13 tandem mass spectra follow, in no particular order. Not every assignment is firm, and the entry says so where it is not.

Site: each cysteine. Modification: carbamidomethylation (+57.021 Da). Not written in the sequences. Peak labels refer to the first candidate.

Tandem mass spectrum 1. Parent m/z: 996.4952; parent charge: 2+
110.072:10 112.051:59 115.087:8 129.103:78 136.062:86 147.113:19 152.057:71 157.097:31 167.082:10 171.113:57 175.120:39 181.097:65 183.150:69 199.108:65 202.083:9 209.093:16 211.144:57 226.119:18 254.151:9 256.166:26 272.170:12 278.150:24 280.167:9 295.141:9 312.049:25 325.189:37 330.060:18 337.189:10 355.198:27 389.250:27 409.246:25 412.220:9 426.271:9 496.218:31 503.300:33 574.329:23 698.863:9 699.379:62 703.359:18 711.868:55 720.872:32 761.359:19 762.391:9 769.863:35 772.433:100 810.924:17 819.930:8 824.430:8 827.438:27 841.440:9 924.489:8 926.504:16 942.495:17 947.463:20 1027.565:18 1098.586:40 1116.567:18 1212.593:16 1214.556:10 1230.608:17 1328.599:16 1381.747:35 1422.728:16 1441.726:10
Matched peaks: 147.113 (y1), 389.250 (y4), 503.300 (y5), 574.329 (y6), 772.433 (y8), 1214.556 (y12), 1328.599 (y13), 769.863 (y15^2), 157.097 (b2), 256.166 (b3), 841.440 (y9-H3PO4), 942.495 (y10-H3PO4), 1116.567 (y12-H3PO4), 1230.608 (y13-H3PO4), 720.872 (y15-H3PO4^2), 761.359 (y15-NH3^2), 819.930 (y17-H3PO4^2), 129.103 (a2), 254.151 (int(GVP)), 325.189 (int(PIN)), 355.198 (int(GVPT)), 409.246 (int(PTPI)), 412.220 (int(PINS))
ID: VGVPTPINSSTS[Phospho]PTANGGKK
Confidence: 90%
Runners-up: n/a
Residues the ladder does not order: V1-G2, P4-T5, P6-I7, S9-S12, P13-T14, G17-K19

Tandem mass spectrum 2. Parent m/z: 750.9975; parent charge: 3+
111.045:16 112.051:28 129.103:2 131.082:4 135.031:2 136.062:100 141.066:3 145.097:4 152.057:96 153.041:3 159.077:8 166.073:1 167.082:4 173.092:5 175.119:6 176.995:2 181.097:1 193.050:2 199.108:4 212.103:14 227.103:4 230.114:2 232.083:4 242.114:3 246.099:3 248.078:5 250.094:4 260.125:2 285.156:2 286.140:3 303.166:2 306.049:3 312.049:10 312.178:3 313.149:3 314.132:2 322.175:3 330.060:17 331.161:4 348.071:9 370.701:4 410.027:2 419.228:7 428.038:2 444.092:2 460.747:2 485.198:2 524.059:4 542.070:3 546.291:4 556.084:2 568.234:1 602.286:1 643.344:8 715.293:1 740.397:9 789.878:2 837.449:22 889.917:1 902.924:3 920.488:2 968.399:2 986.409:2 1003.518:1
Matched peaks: 175.119 (y1), 312.178 (y2), 546.291 (y4), 643.344 (y5), 322.175 (y5^2), 740.397 (y6), 370.701 (y6^2), 837.449 (y7), 419.228 (y7^2), 159.077 (b2), 230.114 (b3), 331.161 (b4), 920.488 (y8-H3PO4), 460.747 (y8-H3PO4^2), 141.066 (b2-H2O), 212.103 (b3-H2O), 313.149 (b4-H2O), 131.082 (a2), 303.166 (a4), 242.114 (int(SAT-H2O)), 260.125 (int(SAT)), 314.132 (int(PES)), 485.198 (int(PESGN))
ID: ASATPESGNTESTT[Phospho]PPPPHHR
Confidence: 90%
Runners-up: n/a
Residues the ladder does not order: A1-S2, P5-T14, P18-H19

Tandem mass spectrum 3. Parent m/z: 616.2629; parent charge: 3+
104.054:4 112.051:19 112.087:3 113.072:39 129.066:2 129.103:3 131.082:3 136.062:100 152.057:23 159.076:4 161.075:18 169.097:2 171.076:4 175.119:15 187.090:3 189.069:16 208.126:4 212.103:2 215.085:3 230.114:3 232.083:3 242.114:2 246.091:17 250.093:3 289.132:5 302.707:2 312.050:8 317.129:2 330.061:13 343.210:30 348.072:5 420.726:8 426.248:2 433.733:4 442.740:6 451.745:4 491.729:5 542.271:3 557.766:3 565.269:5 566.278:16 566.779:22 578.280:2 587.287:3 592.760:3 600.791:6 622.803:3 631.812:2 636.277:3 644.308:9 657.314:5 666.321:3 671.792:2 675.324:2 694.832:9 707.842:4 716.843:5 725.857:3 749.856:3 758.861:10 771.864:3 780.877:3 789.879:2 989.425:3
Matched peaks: 175.119 (y1), 343.210 (y3), 491.729 (y9^2), 592.760 (y11^2), 636.277 (y12^2), 671.792 (y13^2), 189.069 (b2), 246.091 (b3), 317.129 (b4), 426.248 (y4-H3PO4), 442.740 (y9-H3PO4^2), 587.287 (y12-H3PO4^2), 622.803 (y13-H3PO4^2), 666.321 (y14-H3PO4^2), 716.843 (y15-H3PO4^2), 780.877 (y17-H3PO4^2), 161.075 (a2), 289.132 (a4), 212.103 (int(GAT-H2O)), 230.114 (int(GAT)), 104.054 (M immonium), 112.087 (R-NH3 immonium)
ID: GMGATSASSDGSGRTT[Phospho]PAR
Confidence: 80%
Runners-up: GMGATSASSDGS[Phospho]GRTTPAR (prob. 10%); GMGATSASSDGSGRT[Phospho]TPAR (prob. 5%)
The site of the modification is ambiguous.

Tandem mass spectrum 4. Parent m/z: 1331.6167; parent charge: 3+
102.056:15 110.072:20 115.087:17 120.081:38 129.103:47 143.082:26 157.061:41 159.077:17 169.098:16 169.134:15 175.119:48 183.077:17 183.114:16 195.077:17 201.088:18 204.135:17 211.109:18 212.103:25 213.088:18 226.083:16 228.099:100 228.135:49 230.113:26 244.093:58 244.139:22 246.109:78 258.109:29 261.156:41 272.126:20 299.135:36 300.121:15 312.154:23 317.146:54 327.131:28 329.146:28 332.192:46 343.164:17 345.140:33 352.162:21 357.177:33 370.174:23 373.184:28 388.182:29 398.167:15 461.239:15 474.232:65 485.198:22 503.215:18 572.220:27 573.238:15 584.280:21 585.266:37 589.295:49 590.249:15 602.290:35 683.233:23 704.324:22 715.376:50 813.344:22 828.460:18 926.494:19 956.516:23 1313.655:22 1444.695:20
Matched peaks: none
ID: no reliable match

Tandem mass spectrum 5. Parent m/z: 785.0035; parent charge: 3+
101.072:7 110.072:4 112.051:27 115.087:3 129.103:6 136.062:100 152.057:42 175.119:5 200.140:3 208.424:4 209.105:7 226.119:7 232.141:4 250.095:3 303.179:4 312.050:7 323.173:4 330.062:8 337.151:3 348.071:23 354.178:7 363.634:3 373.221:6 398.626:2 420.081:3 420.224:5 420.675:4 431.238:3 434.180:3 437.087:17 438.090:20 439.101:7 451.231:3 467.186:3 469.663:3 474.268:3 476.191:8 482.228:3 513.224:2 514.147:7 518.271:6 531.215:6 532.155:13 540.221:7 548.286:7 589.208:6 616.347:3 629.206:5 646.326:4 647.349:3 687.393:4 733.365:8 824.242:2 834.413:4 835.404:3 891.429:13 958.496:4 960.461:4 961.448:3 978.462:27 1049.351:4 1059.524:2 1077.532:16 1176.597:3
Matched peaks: 175.119 (y1), 232.141 (y2), 303.179 (y3), 431.238 (y4), 518.271 (y5), 646.326 (y6), 733.365 (y7), 834.413 (y8), 891.429 (y9), 978.462 (y10), 1077.532 (y11), 1176.597 (y12), 209.105 (b2), 824.242 (b7), 1049.351 (b9), 589.208 (b10^2), 960.461 (y10-H2O), 961.448 (y10-NH3), 1059.524 (y11-H2O), 532.155 (b5-H3PO4), 629.206 (b6-H3PO4), 363.634 (b7-H3PO4^2), 476.191 (b9-H3PO4^2), 540.221 (b10-H3PO4^2), 323.173 (int(PPQ)), 354.178 (int(PQQ)), 420.224 (int(PPPQ)), 451.231 (int(PPQQ)), 548.286 (int(PPPQQ)), 647.349 (int(PPPQQV)), 101.072 (Q immonium), 110.072 (H immonium), 835.404 (y8 13C)
ID: HAS[Phospho]SS[Phospho]PPPQQVVSGTSQSQAGR
Confidence: 45%
Runners-up: HASS[Phospho]S[Phospho]PPPQQVVSGTSQSQAGR (prob. 40%); HAS[Phospho]S[Phospho]SPPPQQVVSGTSQSQAGR (prob. 10%)
The site of the modification is ambiguous.

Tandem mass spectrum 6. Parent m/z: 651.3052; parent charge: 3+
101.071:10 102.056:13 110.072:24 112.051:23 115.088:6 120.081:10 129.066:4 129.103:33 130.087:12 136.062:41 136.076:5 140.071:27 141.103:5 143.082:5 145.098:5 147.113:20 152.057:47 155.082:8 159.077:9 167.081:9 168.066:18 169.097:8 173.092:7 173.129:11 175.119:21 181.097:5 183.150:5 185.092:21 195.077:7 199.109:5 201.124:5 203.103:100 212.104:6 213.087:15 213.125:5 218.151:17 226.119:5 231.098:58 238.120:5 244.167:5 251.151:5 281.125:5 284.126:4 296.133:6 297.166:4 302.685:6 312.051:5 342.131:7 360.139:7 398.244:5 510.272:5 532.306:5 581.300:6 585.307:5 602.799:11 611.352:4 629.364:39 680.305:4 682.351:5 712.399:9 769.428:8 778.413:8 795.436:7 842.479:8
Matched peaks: none
ID: none found

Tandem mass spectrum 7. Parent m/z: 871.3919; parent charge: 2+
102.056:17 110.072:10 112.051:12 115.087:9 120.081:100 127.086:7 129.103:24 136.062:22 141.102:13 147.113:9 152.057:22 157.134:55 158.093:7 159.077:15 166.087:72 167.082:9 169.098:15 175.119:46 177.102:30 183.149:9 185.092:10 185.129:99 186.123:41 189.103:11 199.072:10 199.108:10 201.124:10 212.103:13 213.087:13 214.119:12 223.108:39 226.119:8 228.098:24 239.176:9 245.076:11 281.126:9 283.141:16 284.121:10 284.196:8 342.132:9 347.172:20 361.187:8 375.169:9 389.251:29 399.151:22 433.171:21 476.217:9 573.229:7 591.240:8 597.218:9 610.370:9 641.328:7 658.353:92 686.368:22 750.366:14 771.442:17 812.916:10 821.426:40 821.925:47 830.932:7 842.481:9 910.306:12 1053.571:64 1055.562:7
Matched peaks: 175.119 (y1), 389.251 (y3), 658.353 (y6), 771.442 (y7), 842.481 (y8), 1053.571 (y10), 159.077 (b2), 158.093 (y1-NH3), 641.328 (y6-NH3), 228.098 (b3-H3PO4), 375.169 (b4-H3PO4), 476.217 (b5-H3PO4), 591.240 (b6-H3PO4), 283.141 (int(PNA)), 120.081 (F immonium)
ID: SAS[Phospho]FTDPNALPGDTLR
Confidence: 50%
Runners-up: SASFT[Phospho]DPNALPGDTLR (prob. 45%)
The site of the modification is ambiguous.

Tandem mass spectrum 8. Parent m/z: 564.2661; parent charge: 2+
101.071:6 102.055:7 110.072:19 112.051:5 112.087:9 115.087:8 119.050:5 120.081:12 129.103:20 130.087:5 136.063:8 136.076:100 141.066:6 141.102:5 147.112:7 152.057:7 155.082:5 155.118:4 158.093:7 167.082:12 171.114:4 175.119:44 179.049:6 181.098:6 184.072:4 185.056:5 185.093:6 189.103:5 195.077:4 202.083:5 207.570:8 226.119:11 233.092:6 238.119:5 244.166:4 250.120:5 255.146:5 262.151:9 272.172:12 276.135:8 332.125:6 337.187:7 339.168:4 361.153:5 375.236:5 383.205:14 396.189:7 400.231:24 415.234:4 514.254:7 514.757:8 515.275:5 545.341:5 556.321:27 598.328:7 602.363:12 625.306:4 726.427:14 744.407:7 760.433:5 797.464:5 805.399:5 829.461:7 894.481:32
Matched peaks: 175.119 (y1), 400.231 (y3), 556.321 (y5), 726.427 (y7), 797.464 (y8), 158.093 (y1-NH3), 383.205 (y3-NH3), 233.092 (b2-H3PO4), 361.153 (b4-H3PO4), 515.275 (p-H3PO4^2), 101.071 (Q immonium), 112.087 (R-NH3 immonium), 136.076 (Y immonium)
ID: YS[Phospho]AGLGVPQR
Confidence: 99%
Runners-up: n/a
Residues the ladder does not order: Y1-S2, G4-L5, G6-V7, P8-Q9

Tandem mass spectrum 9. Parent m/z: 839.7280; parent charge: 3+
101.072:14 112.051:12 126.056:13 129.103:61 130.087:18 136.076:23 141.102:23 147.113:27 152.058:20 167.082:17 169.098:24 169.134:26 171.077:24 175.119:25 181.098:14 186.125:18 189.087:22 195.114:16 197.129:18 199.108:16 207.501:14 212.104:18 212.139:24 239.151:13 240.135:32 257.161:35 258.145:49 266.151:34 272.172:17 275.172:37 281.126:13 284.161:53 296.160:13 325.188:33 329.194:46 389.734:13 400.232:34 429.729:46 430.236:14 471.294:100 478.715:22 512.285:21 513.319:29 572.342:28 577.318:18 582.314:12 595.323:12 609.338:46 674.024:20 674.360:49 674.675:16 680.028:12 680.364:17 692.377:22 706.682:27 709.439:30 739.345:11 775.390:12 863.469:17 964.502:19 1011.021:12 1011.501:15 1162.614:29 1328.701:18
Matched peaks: none
ID: no peptide assigned

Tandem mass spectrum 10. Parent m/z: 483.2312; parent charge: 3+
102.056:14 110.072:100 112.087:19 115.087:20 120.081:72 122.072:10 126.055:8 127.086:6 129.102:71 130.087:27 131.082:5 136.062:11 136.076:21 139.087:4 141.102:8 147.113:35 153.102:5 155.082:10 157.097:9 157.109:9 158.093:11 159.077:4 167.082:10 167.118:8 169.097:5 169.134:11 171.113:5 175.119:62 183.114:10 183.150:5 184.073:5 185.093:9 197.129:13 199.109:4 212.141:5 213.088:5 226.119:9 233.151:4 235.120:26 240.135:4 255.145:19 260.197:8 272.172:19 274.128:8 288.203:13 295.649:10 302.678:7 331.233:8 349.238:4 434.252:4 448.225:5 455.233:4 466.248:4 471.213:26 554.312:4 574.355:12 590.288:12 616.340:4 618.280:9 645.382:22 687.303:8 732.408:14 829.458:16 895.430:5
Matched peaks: 147.113 (y1), 260.197 (y2), 331.233 (y3), 574.355 (y6), 645.382 (y7), 732.408 (y8), 129.102 (y1-H2O), 130.087 (y1-NH3), 136.062 (b2-NH3^2), 471.213 (b5-H3PO4), 618.280 (b6-H3PO4), 112.087 (R-NH3 immonium), 120.081 (F immonium)
ID: RMGS[Phospho]GFSASGVALK
Confidence: 98%
Runners-up: n/a
Residues the ladder does not order: R1-F6, S9-V11

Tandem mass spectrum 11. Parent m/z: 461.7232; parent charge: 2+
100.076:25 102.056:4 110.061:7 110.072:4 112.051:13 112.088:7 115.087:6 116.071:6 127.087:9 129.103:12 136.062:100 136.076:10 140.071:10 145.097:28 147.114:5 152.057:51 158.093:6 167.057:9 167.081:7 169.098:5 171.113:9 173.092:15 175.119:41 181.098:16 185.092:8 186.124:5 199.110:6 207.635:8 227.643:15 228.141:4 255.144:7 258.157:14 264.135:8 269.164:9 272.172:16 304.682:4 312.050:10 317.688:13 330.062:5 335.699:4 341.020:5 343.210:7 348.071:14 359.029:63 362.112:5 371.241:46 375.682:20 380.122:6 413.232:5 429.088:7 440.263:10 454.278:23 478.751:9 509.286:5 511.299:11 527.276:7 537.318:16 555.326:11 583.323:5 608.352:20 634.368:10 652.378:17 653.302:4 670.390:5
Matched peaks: 175.119 (y1), 371.241 (y3), 653.302 (y5), 375.682 (y6^2), 173.092 (b2), 158.093 (y1-NH3), 454.278 (y4-H3PO4), 227.643 (y4-H3PO4^2), 555.326 (y5-H3PO4), 652.378 (y6-H3PO4), 145.097 (a2), 362.112 (int(PTT[Phospho]-H2O)), 380.122 (int(PTT[Phospho])), 112.088 (R-NH3 immonium), 228.141 (y4-H3PO4^2 13C)
ID: ATPTT[Phospho]PVR
Confidence: 95%
Runners-up: n/a
Residues the ladder does not order: A1-T2, T4-T5, P6-V7

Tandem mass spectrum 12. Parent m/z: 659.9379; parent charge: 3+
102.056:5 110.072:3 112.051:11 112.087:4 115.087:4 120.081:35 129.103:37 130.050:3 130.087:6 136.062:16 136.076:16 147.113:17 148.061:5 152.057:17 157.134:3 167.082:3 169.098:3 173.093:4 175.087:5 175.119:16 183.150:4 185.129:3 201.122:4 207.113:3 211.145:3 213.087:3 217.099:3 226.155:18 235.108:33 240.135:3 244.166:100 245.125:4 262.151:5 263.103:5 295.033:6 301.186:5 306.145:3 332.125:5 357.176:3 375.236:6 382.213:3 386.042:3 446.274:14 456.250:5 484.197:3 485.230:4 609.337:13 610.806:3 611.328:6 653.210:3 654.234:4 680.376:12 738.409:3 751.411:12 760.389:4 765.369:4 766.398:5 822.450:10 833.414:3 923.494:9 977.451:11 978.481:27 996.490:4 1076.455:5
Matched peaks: 175.119 (y1), 262.151 (y2), 375.236 (y3), 446.274 (y4), 609.337 (y5), 680.376 (y6), 751.411 (y7), 822.450 (y8), 923.494 (y9), 263.103 (b2), 245.125 (y2-NH3), 332.125 (b3-H3PO4), 235.108 (a2), 301.186 (int(KTA)), 306.145 (int(AAY)), 102.056 (E immonium), 112.087 (R-NH3 immonium), 120.081 (F immonium), 136.076 (Y immonium)
ID: DFS[Phospho]SGS[Phospho]GEKTAAAYAISR
Confidence: 40%
Runners-up: DFS[Phospho]S[Phospho]GSGEKTAAAYAISR (prob. 40%); DFSS[Phospho]GS[Phospho]GEKTAAAYAISR (prob. 20%)
The site of the modification is ambiguous.

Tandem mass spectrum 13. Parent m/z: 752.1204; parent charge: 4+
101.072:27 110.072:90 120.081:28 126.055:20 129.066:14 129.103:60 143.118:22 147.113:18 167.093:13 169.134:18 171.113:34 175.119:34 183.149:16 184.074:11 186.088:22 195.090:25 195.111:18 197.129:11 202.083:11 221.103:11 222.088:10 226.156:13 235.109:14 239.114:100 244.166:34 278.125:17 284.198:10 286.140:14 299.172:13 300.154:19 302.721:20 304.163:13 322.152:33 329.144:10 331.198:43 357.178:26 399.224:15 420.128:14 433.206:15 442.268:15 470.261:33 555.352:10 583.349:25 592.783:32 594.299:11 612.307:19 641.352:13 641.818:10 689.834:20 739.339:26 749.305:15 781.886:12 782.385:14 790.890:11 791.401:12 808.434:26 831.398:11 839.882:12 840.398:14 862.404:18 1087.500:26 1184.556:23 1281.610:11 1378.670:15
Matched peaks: none
ID: no reliable match

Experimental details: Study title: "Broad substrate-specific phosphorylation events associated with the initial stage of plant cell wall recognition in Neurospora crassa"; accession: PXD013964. Derived from Neurospora crassa. The instrument in this experiment was Q Exactive.